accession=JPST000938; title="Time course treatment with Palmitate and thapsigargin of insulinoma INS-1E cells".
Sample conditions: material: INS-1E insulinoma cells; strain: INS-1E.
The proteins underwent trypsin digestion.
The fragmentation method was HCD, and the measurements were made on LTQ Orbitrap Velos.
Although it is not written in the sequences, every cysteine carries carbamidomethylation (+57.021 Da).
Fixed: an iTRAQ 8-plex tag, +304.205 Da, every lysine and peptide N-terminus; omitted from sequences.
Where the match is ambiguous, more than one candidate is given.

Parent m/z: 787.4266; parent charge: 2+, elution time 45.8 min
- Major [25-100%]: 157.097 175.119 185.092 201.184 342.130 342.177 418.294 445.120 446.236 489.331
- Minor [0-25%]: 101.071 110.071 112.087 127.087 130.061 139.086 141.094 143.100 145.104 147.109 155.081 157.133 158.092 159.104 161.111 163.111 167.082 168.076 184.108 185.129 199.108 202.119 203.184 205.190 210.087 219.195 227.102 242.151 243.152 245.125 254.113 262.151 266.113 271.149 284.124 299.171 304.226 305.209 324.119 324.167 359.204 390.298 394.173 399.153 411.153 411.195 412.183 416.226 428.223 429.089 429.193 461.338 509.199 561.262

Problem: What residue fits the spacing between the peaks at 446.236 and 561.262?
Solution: Here the gap is 115.026, a match for aspartate (D) with its residue mass of 115.027.

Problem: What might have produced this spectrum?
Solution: LAIQGPEDSPSR
Match probability: 99%

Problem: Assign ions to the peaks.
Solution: imm(Q) 101.071; imm(R-NH3) 112.087; y1-NH3 158.092; y1 175.119; y2-NH3 245.125; y2 262.151; GPE-H2O internal 266.113; GPE internal 284.124; IQG internal 299.171; tag ion 305.209; PED-H2O internal 324.119; PED internal 342.130; y3-NH3 342.177; y3 359.204; a1 390.298; GPED internal 399.153; QGPE internal 412.183; b1 418.294; y4-H2O 428.223; y4 446.236; a2 461.338; b2 489.331; y5 561.262

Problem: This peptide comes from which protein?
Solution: Myeloid leukemia factor 2 (Mlf2, A0ABK0LWT5, Rattus norvegicus), residues 294 to 305.

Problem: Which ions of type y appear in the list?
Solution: y1, y2, y3, y4 and y5.

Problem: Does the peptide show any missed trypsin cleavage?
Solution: Zero.